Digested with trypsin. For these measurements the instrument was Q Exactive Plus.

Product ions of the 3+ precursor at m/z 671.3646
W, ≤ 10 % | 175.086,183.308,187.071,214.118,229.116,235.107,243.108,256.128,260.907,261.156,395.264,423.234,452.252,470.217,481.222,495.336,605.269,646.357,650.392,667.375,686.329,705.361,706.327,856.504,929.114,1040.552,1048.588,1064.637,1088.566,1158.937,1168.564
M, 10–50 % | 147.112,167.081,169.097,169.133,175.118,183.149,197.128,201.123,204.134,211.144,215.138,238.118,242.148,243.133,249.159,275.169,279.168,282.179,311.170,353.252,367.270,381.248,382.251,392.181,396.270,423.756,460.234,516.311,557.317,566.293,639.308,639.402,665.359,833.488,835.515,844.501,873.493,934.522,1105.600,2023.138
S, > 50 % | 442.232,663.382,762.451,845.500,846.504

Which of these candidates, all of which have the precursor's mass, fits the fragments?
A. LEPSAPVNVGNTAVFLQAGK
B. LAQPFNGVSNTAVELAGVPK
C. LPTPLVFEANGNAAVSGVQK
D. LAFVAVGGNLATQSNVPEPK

The answer is LEPSAPVNVGNTAVFLQAGK, option A. Ion matches (b and y): 11 for A, 2 for B, 4 for C and 1 for D.

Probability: 99%
Peak identities:
147.112 → y1
204.134 → y2
215.138 → a2
238.118 → internal PSA-18
243.133 → b2
256.128 → internal PSA
275.169 → y3
311.170 → internal PVN
452.252 → internal PSAPV
516.311 → y5
566.293 → internal PSAPVN
646.357 → y6-17
663.382 → y6
665.359 → prec-18(3+)
762.451 → y7
833.488 → y8
934.522 → y9
1048.588 → y10
1088.566 → y11-17
1105.600 → y11